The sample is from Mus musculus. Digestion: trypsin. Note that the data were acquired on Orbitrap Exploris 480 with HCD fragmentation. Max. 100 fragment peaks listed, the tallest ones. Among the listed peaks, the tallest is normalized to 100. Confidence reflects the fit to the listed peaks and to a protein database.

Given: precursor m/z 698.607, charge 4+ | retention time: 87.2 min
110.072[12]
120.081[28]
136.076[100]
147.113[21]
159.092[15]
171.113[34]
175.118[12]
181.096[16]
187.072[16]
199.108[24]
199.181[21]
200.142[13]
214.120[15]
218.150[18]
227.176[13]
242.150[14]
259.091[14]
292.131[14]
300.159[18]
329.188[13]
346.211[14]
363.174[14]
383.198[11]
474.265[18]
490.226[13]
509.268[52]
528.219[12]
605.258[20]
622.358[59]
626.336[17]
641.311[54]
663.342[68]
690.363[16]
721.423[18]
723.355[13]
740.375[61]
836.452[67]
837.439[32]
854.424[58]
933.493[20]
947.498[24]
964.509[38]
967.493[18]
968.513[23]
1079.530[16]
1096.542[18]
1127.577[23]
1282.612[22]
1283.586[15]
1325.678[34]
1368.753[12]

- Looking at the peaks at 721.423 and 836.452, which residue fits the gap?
  Here the gap is 115.029, a match for aspartate (D) with its residue mass of 115.027.

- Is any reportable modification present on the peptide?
  Modifications to report: none.

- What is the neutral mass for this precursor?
  Applying (m/z − 1.00728) × 4 yields 2790.399 Da.

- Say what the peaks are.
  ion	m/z
imm Y	136.076
y1	147.113
internal GL	171.113
internal PT-H2O	181.096
internal EG	187.072
internal PT	199.108
internal VN	214.120
y2	218.150
internal GLA	242.150
internal EE	259.091
internal YQ	292.131
y3-NH3	329.188
y3	346.211
y4	509.268
b5	528.219
internal PTYQD	605.258
y5	622.358
internal PNAMLV	626.336
b6	641.311
y11++	663.342
y6	721.423
b7-NH3	723.355
b7	740.375
y7	836.452
b8	854.424
y8-NH3	947.498
y8	964.509
b9	967.493
b10-NH3	1079.530
b10	1096.542
y9	1127.577
b12	1282.612
y11	1325.678

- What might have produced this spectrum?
  NPNAMLVNLEEGLAPTYQDVLYQAK
ID confidence: 0.98